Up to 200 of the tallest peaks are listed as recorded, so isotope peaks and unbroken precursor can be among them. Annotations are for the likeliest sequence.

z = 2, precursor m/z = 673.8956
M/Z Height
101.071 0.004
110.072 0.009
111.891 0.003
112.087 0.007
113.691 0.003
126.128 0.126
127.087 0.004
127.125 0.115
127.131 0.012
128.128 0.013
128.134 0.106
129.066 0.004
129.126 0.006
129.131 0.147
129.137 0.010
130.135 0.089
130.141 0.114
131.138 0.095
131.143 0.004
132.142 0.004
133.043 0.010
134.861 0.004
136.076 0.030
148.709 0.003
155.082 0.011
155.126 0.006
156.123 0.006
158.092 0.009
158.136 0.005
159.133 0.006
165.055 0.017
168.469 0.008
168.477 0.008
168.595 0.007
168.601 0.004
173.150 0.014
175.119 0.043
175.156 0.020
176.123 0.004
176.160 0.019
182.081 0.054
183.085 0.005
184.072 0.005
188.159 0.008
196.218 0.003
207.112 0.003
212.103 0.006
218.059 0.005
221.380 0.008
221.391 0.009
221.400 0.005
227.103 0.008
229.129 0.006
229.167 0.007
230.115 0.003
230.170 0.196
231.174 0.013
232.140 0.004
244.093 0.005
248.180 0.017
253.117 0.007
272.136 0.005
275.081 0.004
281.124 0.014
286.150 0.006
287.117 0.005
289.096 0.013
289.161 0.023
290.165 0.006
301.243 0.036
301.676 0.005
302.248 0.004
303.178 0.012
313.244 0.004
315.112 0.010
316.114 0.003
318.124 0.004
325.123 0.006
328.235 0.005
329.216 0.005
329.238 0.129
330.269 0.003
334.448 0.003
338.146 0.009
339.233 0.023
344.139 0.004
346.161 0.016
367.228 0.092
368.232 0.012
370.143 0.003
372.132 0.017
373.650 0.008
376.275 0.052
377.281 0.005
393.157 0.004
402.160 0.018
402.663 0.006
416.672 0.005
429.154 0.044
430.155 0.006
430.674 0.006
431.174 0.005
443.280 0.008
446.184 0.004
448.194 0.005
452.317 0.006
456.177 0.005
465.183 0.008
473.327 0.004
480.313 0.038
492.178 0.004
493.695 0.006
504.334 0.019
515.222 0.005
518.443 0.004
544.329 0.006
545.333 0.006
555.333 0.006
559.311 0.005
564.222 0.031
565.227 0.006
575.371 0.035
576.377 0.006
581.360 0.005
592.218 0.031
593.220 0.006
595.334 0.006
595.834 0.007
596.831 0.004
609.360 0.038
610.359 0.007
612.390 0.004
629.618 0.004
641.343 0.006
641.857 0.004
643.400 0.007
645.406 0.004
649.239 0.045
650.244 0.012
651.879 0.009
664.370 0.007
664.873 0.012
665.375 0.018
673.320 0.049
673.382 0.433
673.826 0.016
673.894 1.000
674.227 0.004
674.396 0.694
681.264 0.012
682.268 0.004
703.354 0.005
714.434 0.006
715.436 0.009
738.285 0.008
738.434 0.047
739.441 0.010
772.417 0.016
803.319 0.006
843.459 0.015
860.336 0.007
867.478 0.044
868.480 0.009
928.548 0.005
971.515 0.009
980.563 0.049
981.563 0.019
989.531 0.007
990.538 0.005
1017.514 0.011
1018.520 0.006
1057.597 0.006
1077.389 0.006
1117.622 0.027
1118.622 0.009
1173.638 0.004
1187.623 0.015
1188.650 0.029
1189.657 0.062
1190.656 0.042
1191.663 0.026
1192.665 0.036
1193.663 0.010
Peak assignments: 376.28 [y1 +K[TMT6plex]], 504.33 [y2 +Q], 575.37 [y3 +A], 738.43 [y4 +Y], 867.48 [y5 +E], 980.56 [y6 +L], 367.23 [b1 +[TMT6plex]-H], 480.31 [b2 +L], 609.36 [b3 +E], 772.42 [b4 +Y], 843.46 [b5 +A], 971.52 [b6 +Q], 339.23 [a1], 452.32 [a2], 581.36 [a3], 665.38 [p-NH3^2], 673.89 [p^2], 101.07 [imm. Q], 110.07 [imm. H], 136.08 [imm. Y], 230.17 [intact tag], 126.13 [tag reporter], 127.13 [tag reporter], 127.13 [tag reporter], 128.13 [tag reporter], 128.13 [tag reporter], 129.13 [tag reporter], 129.13 [tag reporter], 129.14 [tag reporter], 130.14 [tag reporter], 130.14 [tag reporter], 131.14 [tag reporter], 131.14 [tag reporter], 132.14 [tag reporter 13C], 231.17 [intact tag 13C], 368.23 [b1 13C], 377.28 [y1 13C], 576.38 [y3 13C], 610.36 [b3 13C], 674.40 [p^2 13C], 739.44 [y4 13C], 868.48 [y5 13C], 981.56 [y6 13C]
Best match: [TMT6plex]-HLEYAQK[TMT6plex]
Match confidence: confident
Not ruled out: none
Chemical formula: C56[13C]8H101N13[15N]2O16; Calculated mass: 1345.7760 Da; Precursor mass error: +0.5 ppm; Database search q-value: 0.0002; Residues the ladder does not order: none

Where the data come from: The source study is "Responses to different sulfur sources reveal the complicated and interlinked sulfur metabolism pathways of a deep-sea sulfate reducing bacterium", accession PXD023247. Origin (species): Oceanidesulfovibrio marinus. Peptides were produced with trypsin as the protease. Which instrument and fragmentation? Q Exactive Plus and HCD.